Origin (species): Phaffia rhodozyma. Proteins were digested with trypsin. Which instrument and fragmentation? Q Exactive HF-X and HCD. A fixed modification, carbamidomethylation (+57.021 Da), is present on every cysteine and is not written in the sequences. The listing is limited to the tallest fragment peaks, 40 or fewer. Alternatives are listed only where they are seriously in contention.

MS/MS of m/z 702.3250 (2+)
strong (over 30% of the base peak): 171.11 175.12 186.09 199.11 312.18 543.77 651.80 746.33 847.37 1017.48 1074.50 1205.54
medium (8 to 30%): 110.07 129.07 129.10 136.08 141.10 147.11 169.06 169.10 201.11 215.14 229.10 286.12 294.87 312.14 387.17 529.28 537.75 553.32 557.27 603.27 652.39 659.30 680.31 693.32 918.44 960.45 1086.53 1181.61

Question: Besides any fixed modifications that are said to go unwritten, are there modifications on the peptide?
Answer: Modifications to report: none.

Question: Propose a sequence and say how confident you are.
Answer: TPMGGLTSSMEHR - near certain, 99%

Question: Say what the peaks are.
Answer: 175.12 = y1 | 312.18 = y2 | 659.30 = y5 | 746.33 = y6 | 847.37 = y7 | 960.45 = y8 | 1017.48 = y9 | 1074.50 = y10 | 537.75 = y10^2 | 1205.54 = y11 | 603.27 = y11^2 | 651.80 = y12^2 | 199.11 = b2 | 387.17 = b4 | 557.27 = b6 | 312.14 = b3-H2O | 171.11 = a2 | 529.28 = a6 | 693.32 = prec-H2O^2 | 201.11 = int(PM-CO) | 215.14 = int(LT) | 229.10 = int(PM) | 286.12 = int(PMG) | 110.07 = immonium H